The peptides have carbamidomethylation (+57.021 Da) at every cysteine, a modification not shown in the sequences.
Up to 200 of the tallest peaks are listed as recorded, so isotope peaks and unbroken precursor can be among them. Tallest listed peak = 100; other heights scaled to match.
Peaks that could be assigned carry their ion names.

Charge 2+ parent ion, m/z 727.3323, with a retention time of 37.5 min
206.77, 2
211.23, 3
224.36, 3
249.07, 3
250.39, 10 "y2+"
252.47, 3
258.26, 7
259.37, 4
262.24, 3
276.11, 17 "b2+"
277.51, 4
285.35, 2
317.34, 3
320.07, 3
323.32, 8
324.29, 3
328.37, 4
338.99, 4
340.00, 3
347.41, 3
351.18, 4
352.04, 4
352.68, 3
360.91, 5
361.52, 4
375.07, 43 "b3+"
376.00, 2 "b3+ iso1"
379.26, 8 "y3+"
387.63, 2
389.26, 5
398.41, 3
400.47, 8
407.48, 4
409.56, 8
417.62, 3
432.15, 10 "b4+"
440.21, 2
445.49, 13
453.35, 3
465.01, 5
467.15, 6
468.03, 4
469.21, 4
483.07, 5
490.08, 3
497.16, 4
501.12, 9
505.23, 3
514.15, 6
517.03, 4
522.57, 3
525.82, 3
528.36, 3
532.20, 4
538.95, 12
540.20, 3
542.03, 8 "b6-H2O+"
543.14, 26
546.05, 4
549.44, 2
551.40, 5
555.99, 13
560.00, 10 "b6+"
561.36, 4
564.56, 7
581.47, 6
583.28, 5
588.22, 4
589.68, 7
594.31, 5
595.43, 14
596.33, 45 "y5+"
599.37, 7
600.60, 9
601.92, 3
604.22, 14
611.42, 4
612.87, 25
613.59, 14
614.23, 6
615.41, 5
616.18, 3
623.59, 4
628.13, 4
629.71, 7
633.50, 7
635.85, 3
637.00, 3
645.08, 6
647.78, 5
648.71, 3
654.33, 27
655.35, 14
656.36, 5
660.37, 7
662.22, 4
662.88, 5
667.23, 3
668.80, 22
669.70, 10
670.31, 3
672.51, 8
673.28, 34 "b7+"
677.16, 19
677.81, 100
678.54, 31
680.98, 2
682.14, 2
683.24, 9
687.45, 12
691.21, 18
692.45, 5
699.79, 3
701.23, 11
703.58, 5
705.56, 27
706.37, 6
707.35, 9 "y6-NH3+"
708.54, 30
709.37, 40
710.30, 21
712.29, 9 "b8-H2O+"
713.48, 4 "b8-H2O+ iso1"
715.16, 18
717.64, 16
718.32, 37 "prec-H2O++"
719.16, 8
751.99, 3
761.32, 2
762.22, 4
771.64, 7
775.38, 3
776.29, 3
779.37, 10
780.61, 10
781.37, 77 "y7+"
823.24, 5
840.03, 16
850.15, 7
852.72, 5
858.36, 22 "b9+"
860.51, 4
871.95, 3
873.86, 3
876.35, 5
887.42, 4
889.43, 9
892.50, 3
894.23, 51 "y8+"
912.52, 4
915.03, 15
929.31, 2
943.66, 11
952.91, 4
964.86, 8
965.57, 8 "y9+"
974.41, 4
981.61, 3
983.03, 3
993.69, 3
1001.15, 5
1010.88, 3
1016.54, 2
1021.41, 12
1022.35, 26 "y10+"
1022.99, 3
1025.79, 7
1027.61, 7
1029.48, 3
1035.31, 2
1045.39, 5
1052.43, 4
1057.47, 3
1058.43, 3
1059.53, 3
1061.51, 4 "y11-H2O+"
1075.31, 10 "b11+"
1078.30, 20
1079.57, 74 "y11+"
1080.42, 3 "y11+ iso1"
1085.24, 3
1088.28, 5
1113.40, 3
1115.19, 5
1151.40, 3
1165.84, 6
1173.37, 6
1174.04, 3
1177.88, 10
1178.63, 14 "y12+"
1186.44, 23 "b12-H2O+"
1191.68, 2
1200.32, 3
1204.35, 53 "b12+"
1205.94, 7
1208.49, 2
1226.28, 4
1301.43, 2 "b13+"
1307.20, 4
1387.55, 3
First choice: CDVGGALGQGCEPK[+6.0201]
Conf.: firm, 99%
Modifications: a heavy SILAC label on K14
Calculated mass: 1452.6433 Da
Mass error: +4.7 ppm
Share of listed intensity explained: 33%
Cleavages seen: 10 of 13
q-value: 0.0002
Organism: Mus musculus
Neutral mass: 1452.650 Da

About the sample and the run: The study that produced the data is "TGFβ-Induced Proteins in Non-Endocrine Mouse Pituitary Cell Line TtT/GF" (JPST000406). This one is from Mus musculus. Recorded for this sample: strain: TtT/GF; material: cultured cells; silac mix: vehicle (light) and SB431542 TGFβ receptor I inhibitor (heavy); fraction: fraction 2. Proteolytic enzyme: trypsin. The experiment used LTQ Orbitrap as its mass spectrometer. Fragment m/z values are accurate only to about 0.5.